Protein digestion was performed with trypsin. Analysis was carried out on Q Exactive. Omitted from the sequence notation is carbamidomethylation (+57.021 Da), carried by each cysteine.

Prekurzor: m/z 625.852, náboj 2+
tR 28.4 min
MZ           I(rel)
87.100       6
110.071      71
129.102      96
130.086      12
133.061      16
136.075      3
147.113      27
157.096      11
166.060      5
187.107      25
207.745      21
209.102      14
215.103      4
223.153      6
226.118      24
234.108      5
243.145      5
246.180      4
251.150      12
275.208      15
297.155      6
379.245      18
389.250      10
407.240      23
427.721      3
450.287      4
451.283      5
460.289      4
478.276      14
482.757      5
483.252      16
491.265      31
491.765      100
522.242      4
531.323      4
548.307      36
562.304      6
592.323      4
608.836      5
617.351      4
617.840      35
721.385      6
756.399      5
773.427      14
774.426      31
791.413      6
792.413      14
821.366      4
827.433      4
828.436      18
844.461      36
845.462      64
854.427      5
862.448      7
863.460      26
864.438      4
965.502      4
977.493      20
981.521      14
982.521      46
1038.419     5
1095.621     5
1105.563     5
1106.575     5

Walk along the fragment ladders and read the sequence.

The precursor is at m/z 625.852, its charge is 2+, and its neutral mass is 1249.689 Da.

y series read C-terminus first; origin at water plus a proton (19.018):
y1 147.113: +128.095 = K
y2 275.208: +128.095 = K
y3 389.250: +114.042 = N
y4 460.289: +71.039 = A
y5 531.323: +71.034 = A
y7 773.427: +242.104 = a gap, perhaps N + Q
y8 844.461: +71.034 = A
y9 981.521: +137.060 = H
Taking the last y ion from MH+ leaves 269.18 = a gap, perhaps L/I + R

b series, reading in from the N-terminus, initial value a proton (1.007):
b ion 157.096: +156.089 = a gap, perhaps R, or G + V
b ion 407.240: +250.144 = a gap, perhaps H + L/I
b ion 478.276: +71.036 = A
b ion 592.323: +114.047 = N
b ion 791.413: +199.090 = a gap, perhaps A + Q
b ion 862.448: +71.035 = A
Spacing between the final b ion and MH+ minus water: 370.24 = a gap that this step does not resolve

Across the two ladders, b 157.096 to the complement of y 981.521: 113.09 = L/I
Across the two ladders, b 592.323 to the complement of y 531.323: 128.06 = Q

The steps fix [156.089]LHANQAANKK, where a mass stands for residues that they leave open. Read L as L or I.

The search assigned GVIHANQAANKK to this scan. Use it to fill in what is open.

- GV: calculated 156.090, observed 156.089
Total: 1249.689 Da calculated, 1249.689 Da from the precursor.

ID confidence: 99%
Assigned peaks:
y1 +K: 147.113
y2 +K: 275.208
y3 +N: 389.250
y4 +A: 460.289
y5 +A: 531.323
y7 +NQ: 773.427
y8 +A: 844.461
y9 +H: 981.521
y9^2: 491.265
b2 +GV: 157.096
b4 +IH: 407.240
b5 +A: 478.276
b6 +N: 592.323
b8 +QA: 791.413
b9 +A: 862.448
y1-NH3: 130.086
y7-NH3: 756.399
y8-NH3: 827.433
y9-NH3^2: 482.757
a2: 129.102
a4: 379.245
imm H: 110.071